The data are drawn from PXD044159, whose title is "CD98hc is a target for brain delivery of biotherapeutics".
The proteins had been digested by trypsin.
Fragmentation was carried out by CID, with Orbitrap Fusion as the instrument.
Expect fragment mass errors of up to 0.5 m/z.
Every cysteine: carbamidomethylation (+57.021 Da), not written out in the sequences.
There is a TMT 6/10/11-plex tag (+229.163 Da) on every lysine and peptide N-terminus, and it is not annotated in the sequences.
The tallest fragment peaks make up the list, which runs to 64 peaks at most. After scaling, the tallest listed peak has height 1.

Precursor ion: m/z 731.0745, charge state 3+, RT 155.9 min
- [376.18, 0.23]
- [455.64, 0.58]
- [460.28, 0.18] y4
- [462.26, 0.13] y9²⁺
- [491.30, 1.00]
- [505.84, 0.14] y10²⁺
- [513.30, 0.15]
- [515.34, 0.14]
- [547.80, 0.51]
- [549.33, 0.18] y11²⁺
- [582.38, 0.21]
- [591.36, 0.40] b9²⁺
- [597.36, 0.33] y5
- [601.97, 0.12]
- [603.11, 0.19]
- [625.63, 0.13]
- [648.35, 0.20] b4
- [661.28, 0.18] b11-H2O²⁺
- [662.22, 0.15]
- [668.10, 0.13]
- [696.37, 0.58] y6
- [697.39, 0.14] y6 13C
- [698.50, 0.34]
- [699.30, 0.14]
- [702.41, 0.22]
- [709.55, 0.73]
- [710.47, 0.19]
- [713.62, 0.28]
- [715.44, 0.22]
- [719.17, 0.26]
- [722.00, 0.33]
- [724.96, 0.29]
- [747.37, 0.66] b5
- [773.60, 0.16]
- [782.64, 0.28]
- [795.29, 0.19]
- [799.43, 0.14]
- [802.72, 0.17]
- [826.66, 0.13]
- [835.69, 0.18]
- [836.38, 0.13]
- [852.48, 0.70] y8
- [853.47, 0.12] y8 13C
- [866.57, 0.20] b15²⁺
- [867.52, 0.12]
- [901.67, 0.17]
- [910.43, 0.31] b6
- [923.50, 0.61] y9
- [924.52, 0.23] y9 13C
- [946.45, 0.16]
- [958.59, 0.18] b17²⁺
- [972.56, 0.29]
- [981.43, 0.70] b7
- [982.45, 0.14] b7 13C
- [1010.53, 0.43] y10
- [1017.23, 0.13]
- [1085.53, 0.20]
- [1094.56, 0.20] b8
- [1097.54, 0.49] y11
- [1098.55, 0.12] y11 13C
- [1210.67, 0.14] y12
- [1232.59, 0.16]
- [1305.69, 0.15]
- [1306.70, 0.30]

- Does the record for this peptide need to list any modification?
  No.

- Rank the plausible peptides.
  - EAAFVYAISSAGVVHAITR	99%

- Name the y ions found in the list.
  y4, y5, y6, y8, y9, y10, y11 and y12.

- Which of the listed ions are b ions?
  b4, b5, b6, b7, b8, b9, b15 and b17.

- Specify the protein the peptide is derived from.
  Protein Wnt-2b (WNT2B, Q93097), residues 138 to 156.